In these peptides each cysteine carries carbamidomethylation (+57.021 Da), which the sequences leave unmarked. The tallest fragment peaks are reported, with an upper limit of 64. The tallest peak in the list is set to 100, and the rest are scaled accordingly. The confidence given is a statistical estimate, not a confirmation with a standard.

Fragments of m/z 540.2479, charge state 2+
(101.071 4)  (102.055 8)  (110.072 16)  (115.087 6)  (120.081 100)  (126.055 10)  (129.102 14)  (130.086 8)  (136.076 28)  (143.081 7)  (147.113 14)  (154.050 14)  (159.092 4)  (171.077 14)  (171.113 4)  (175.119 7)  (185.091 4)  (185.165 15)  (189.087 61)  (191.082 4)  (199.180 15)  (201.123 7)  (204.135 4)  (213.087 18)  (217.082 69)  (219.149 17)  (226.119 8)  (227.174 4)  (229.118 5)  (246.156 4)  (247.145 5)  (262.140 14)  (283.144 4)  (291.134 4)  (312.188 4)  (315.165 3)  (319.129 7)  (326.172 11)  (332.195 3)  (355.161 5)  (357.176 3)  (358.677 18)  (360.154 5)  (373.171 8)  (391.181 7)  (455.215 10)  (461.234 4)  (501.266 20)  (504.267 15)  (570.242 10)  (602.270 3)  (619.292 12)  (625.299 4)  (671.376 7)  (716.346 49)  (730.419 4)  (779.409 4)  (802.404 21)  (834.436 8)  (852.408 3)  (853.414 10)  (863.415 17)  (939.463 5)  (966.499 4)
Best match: SEFPDLEDK [99%]
Modifications: none
Molecular formula: C47H70N10O19
Theoretical neutral mass: 1078.4819 Da
Mass error: -0.6 ppm
Bond coverage: 7 of 8
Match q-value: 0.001
From protein: Protein transport protein SEC31 (SEC31, P38968)
Protein's organism: Saccharomyces cerevisiae
Termini: one end was not made by the enzyme
Ion assignments:
(101.071 4) [unassigned]  (102.055 8) [Imm-E]  (110.072 16) [unassigned]  (115.087 6) [unassigned]  (120.081 100) [Imm-F]  (126.055 10) [unassigned]  (129.102 14) [y1-H2O]  (130.086 8) [y1-NH3]  (136.076 28) [unassigned]  (143.081 7) [unassigned]  (147.113 14) [y1]  (154.050 14) [unassigned]  (159.092 4) [unassigned]  (171.077 14) [unassigned]  (171.113 4) [unassigned]  (175.119 7) [unassigned]  (185.091 4) [internal PD-CO]  (185.165 15) [unassigned]  (189.087 61) [a2]  (191.082 4) [unassigned]  (199.180 15) [unassigned]  (201.123 7) [internal DL-CO]  (204.135 4) [unassigned]  (213.087 18) [internal PD]  (217.082 69) [b2]  (219.149 17) [unassigned]  (226.119 8) [unassigned]  (227.174 4) [unassigned]  (229.118 5) [internal DL]  (246.156 4) [unassigned]  (247.145 5) [unassigned]  (262.140 14) [y2]  (283.144 4) [unassigned]  (291.134 4) [unassigned]  (312.188 4) [unassigned]  (315.165 3) [unassigned]  (319.129 7) [unassigned]  (326.172 11) [internal PDL]  (332.195 3) [unassigned]  (355.161 5) [unassigned]  (357.176 3) [unassigned]  (358.677 18) [y6(2+)]  (360.154 5) [internal FPD]  (373.171 8) [y3-H2O]  (391.181 7) [y3]  (455.215 10) [internal PDLE]  (461.234 4) [unassigned]  (501.266 20) [unassigned]  (504.267 15) [y4]  (570.242 10) [internal PDLED]  (602.270 3) [y5-NH3]  (619.292 12) [y5]  (625.299 4) [unassigned]  (671.376 7) [unassigned]  (716.346 49) [y6]  (730.419 4) [unassigned]  (779.409 4) [unassigned]  (802.404 21) [unassigned]  (834.436 8) [unassigned]  (852.408 3) [unassigned]  (853.414 10) [unassigned]  (863.415 17) [y7]  (939.463 5) [unassigned]  (966.499 4) [unassigned]

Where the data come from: The sample originates from Saccharomyces cerevisiae. Yeast grown in YPD to OD600 1.0; bead-beater lysis; anti-FLAG or IgG bead pull-down of tagged bait; on-bead reduction, alkylation, trypsin digestion; C18 desalting; nanoLC (PepMap C18, 70 min gradient) on Q Exactive HF, DDA; Proteome Discoverer search with phosphosites. Protease for the digest: trypsin. Instrument = Q Exactive HF; fragmentation = HCD.